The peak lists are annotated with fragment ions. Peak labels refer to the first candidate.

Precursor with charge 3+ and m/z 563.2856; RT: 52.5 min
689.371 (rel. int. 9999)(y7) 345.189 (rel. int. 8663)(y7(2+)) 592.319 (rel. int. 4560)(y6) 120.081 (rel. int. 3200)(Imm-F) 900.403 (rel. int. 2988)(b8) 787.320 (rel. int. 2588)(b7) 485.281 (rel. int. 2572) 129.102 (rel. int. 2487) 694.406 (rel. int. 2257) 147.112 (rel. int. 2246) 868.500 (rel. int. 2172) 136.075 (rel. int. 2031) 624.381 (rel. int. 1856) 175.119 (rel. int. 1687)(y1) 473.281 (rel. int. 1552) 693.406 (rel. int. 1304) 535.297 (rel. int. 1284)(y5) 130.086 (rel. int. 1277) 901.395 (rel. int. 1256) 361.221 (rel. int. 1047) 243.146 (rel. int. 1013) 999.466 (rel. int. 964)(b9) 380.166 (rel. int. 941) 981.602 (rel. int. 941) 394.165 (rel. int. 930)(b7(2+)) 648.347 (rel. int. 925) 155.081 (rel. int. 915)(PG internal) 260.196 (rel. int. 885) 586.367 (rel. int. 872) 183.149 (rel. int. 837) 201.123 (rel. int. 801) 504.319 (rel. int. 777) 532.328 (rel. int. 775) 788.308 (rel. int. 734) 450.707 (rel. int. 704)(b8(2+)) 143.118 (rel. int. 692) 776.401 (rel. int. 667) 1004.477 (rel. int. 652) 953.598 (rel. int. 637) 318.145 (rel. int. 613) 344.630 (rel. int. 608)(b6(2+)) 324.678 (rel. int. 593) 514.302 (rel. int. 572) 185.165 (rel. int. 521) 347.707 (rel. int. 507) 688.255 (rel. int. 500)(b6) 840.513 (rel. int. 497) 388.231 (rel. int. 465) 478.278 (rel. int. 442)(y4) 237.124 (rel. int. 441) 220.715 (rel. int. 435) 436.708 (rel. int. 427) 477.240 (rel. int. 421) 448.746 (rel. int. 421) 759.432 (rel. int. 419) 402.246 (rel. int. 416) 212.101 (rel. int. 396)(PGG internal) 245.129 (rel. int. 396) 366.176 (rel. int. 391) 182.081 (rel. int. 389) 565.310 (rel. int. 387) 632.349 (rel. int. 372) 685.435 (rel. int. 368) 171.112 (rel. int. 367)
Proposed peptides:
1) LC(+119.00)SAHGVLVPGGFGVR [0.85]
Chemical formula: C73H118N22O20S2
Precursor mass error: +0.9 ppm
Intensity explained: 48%
Cleavages seen: 8 of 15
Order not shown by the fragments: L1-G6, F13-V15

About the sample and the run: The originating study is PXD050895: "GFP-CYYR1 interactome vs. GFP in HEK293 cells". The sample under study is from Homo sapiens. GFP-Trap pull-down from transfected HEK293 lysates, on-bead trypsin/LysC digestion, C18 StageTip desalting; nanoLC (50 cm C18, 91 min gradient) on Q Exactive HF-X, data-dependent top-20 HCD, label-free quantification. The sample: strain: HEK293; material: cell lysate; extract: GFP-Trap affinity pull-down. For digestion, trypsin was used. Note that the data were acquired on Q Exactive HF-X with HCD fragmentation.